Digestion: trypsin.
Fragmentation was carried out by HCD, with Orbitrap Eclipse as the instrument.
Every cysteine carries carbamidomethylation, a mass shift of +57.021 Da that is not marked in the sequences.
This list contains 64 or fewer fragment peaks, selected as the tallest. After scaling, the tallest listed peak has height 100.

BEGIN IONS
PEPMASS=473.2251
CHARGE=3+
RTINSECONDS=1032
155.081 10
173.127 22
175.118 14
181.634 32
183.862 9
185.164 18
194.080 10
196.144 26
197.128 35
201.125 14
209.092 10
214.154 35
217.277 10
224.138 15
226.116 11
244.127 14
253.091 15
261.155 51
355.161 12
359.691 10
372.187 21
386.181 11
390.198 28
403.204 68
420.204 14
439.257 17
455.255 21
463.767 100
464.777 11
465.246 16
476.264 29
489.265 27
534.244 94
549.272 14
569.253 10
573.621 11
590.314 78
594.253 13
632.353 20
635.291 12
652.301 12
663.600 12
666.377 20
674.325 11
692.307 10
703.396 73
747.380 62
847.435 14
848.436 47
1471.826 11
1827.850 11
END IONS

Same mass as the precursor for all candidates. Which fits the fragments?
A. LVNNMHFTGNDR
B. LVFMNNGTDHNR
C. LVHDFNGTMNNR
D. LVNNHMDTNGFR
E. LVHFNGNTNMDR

C. Matching the b and y ions to the spectrum gives 2 for A, 1 for B, 6 for C, 2 for D and 1 for E.

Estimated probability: 99%
Peaks accounted for:
- 175.118: y1
- 185.164: a2
- 386.181: y3-NH3
- 403.204: y3
- 465.246: b4
- 534.244: y4
- 594.253: y10-H2O 2+
- 635.291: y5
- 692.307: y6
Further peaks fit a co-eluting peptide: QILTVENK (2+, m/z 472.77): y2 261.155, y3 390.198, y4 489.265, y5 590.314, y6 703.396